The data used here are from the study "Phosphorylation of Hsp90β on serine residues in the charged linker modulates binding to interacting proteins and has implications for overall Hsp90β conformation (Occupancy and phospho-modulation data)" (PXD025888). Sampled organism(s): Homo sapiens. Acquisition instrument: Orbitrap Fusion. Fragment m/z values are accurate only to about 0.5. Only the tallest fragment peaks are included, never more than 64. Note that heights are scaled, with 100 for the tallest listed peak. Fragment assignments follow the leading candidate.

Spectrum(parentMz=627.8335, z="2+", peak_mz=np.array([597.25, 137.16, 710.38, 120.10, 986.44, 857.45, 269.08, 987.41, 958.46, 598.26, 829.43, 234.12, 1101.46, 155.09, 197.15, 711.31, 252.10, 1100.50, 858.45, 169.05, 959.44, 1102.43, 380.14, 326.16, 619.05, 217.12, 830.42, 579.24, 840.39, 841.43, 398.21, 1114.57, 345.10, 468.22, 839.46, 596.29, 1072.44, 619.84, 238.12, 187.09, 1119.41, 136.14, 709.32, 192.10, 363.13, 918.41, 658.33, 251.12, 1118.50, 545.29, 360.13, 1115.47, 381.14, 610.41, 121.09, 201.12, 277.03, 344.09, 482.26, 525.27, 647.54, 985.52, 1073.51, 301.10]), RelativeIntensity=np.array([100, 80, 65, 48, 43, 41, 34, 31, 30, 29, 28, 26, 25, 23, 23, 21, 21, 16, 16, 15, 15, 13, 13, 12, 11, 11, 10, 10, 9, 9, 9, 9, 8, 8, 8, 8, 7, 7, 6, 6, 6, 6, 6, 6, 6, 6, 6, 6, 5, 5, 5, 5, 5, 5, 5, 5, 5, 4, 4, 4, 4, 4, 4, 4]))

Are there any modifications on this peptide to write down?
Yes. Modification entry: a heavy SILAC label on R1 and a heavy SILAC label on K10.

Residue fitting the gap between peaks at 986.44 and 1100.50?
The gap equals 114.06 and corresponds to asparagine (N), which has a residue mass of 114.04.

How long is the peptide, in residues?
The peptide is 10 residues long.

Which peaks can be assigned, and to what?
120.10	immonium F
137.16	y1-H2O
155.09	y1
238.12	b2
251.12	y2-H2O
252.10	y2-NH3
269.08	y2
380.14	y3-H2O
398.21	y3
482.26	b4
545.29	y4
579.24	b5-H2O
597.25	b5
598.26	b5 isotope
619.05	p-H2O²⁺
658.33	y5
710.38	b6
711.31	b6 isotope
829.43	a7
839.46	b7-H2O
840.39	b7-NH3
857.45	b7
858.45	b7 isotope
958.46	a8
986.44	b8
987.41	b8 isotope
1072.44	a9
1100.50	b9

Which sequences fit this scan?
R[Label:13C(6)15N(4)]APFDLFENK[Label:13C(6)15N(2)] (99%)

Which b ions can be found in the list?
b2, b4, b5, b6, b7, b8 and b9.

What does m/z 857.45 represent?
m/z 857.45 is labelled b7, which refers to the first 7 residues (RAPFDLF), charge 1+.